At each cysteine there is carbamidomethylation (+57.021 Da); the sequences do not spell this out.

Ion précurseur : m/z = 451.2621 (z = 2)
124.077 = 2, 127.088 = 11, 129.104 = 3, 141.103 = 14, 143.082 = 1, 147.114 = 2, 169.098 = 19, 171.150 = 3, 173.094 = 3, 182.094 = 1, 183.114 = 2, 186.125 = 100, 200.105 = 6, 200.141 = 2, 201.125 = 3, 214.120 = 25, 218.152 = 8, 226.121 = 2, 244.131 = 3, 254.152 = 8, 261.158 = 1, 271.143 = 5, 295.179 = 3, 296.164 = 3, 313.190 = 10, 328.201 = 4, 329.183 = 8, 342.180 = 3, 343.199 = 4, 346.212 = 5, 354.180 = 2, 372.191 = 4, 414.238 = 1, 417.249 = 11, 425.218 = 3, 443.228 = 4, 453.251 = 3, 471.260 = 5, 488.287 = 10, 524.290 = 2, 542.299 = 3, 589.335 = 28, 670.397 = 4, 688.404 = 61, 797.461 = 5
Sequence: NVVTAAQAK
Confidence in the match: 99%
Modified residues: none; Calculated monoisotopic mass: 900.5029 Da; Backbone bonds with an ion: 7 of 8; Neutral mass: 900.510 Da
Annotated peaks: 186.125 (a2); 688.404 (y7); 589.335 (y6); 214.120 (b2); 417.249 (y4); 488.287 (y5); 313.190 (b3); 329.183 (y3-NH3); 218.152 (y2); 200.105 (internal AQ); 346.212 (y3); 271.143 (internal AAQ); 471.260 (y5-NH3); 372.191 (internal TAAQ); 328.201 (y3-H2O); 670.397 (y7-H2O); 343.199 (internal VTAA); 129.104 (y1-H2O); 295.179 (b3-H2O); 173.094 (internal TA); 296.164 (b3-NH3); 201.125 (y2-NH3); 244.131 (internal TAA); 342.180 (internal AAQA); 200.141 (y2-H2O); 226.121 (internal TAA-H2O); 147.114 (y1); 414.238 (b4); 143.082 (internal AA)

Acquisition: Sample source (organism): Homo sapiens. Fragmentation: HCD.